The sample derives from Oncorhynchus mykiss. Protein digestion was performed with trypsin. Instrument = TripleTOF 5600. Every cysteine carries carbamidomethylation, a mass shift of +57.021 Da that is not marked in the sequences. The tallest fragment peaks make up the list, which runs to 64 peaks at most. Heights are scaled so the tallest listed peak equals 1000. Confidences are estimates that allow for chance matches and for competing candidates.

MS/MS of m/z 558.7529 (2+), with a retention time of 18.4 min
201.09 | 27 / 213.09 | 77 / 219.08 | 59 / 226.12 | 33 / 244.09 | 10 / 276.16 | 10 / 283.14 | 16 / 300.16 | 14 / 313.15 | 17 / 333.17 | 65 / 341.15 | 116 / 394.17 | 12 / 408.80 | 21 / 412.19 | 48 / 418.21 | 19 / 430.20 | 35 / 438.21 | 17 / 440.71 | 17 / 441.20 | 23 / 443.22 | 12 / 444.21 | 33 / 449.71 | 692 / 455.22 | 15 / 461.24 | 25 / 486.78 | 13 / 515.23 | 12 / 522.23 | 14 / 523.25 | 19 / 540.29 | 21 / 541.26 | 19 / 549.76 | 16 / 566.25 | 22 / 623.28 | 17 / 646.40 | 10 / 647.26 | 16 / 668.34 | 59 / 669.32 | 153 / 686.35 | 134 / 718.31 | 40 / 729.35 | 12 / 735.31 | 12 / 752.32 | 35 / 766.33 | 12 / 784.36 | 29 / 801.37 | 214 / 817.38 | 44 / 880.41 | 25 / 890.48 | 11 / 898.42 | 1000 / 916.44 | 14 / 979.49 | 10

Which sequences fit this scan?
SMPDQPQGEK, 99%

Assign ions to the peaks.
y2 (276.16), y3 (333.17), y4 (461.24), y6 (686.35), y7 (801.37), y8 (898.42), y8^2 (449.71), y9^2 (515.23), b2 (219.08), y4-18 (443.22), y4-17 (444.21), y5-17 (541.26), y6-18 (668.34), y6-17 (669.32), y8-18 (880.41), y8-18^2 (440.71), y8-17^2 (441.20), internal PD (213.09), internal QP (226.12), internal DQ (244.09), internal PQG (283.14), internal PDQ (341.15), internal PDQPQ (566.25), internal PDQPQG (623.28)